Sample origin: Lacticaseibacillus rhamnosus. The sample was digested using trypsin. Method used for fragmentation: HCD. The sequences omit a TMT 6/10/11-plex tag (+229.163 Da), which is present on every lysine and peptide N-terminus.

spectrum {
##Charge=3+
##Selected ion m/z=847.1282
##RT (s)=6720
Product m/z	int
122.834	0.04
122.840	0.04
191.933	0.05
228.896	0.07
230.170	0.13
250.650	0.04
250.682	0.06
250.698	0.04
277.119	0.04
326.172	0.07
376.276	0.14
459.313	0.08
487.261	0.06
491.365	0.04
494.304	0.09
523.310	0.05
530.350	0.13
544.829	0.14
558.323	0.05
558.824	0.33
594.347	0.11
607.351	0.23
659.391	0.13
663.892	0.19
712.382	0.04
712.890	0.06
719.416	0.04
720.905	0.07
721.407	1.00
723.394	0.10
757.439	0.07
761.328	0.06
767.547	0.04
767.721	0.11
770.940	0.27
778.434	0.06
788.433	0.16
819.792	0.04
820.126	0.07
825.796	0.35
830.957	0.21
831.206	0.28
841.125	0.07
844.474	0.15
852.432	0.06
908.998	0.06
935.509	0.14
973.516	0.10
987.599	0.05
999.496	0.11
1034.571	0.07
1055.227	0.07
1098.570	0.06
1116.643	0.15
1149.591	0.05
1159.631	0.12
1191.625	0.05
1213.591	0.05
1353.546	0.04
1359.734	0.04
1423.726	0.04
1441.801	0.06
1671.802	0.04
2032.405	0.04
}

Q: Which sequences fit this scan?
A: KQTGNEPLDVFEEAM[Oxidation]K
Estimated probability: 99%

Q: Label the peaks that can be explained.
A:
| m/z | ion |
|---|---|
| 376.276 | y1 |
| 523.310 | y2 |
| 594.347 | y3 |
| 723.394 | y4 |
| 852.432 | y5 |
| 999.496 | y6 |
| 1098.570 | y7 |
| 1213.591 | y8 |
| 1423.726 | y10 |
| 987.599 | b5 |
| 494.304 | b5^2+ |
| 1116.643 | b6 |
| 558.824 | b6^2+ |
| 607.351 | b7^2+ |
| 663.892 | b8^2+ |
| 1441.801 | b9 |
| 721.407 | b9^2+ |
| 770.940 | b10^2+ |
| 844.474 | b11^2+ |
| 908.998 | b12^2+ |
| 973.516 | b13^2+ |
| 459.313 | y2-CH4SO |
| 530.350 | y3-CH4SO |
| 659.391 | y4-CH4SO |
| 788.433 | y5-CH4SO |
| 935.509 | y6-CH4SO |
| 1034.571 | y7-CH4SO |
| 1149.591 | y8-CH4SO |
| 1359.734 | y10-CH4SO |
| 712.890 | b9-NH3^2+ |
| 825.796 | prec-CH4SO^3+ |
| 841.125 | prec-H2O^3+ |
| 277.119 | internal FE |
| 326.172 | internal PLD |
| 230.170 | intact tag |

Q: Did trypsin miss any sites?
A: 1; cleavage was missed after K1.

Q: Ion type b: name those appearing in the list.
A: b5, b6, b7, b8, b9, b10, b11, b12 and b13.